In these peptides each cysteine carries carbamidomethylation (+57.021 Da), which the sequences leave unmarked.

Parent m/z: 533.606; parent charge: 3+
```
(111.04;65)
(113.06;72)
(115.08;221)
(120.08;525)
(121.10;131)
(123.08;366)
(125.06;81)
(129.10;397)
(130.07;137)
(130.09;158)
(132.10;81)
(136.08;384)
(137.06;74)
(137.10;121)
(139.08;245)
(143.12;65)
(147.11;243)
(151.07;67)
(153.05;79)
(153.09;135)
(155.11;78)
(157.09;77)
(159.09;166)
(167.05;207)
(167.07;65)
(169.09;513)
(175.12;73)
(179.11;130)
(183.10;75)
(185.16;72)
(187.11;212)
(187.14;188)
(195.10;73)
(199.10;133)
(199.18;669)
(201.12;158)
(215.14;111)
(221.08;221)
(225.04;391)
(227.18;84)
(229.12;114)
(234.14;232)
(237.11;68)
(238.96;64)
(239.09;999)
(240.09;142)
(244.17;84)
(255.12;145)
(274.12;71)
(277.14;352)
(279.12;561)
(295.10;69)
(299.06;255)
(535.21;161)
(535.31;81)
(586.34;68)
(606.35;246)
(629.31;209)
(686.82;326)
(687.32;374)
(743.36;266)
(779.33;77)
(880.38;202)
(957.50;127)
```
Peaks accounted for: 147.11: y1; 234.14: y2; 535.31: y5; 606.35: y6; 629.31: y11^2; 686.82: y12^2; 743.36: y13^2; 227.18: b2; 779.33: b6; 880.38: b7; 129.10: y1-18; 130.09: y1-17; 199.18: a2; 159.09: imm(W); 687.32: y12^2 iso1
Call: LLDNWDTLASTLSK with a sodium ion in place of a proton (+21.982 Da); the site is not settled 90%
From protein: Apolipoprotein A-I (APOA1, P15497); Protein positions: 69-82; Species: Bos taurus

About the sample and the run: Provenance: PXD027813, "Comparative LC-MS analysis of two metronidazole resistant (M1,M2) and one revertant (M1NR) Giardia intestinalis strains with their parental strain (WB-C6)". Sample species: Giardia lamblia ATCC 50803. Conditions of this sample: material: trophozoite cells; medium: TYI-S-33; strain: WB-C6; genotype: parental, metronidazole sensitive. Protease used: trypsin. Spectra were acquired by HCD fragmentation; the instrument was Q Exactive Plus.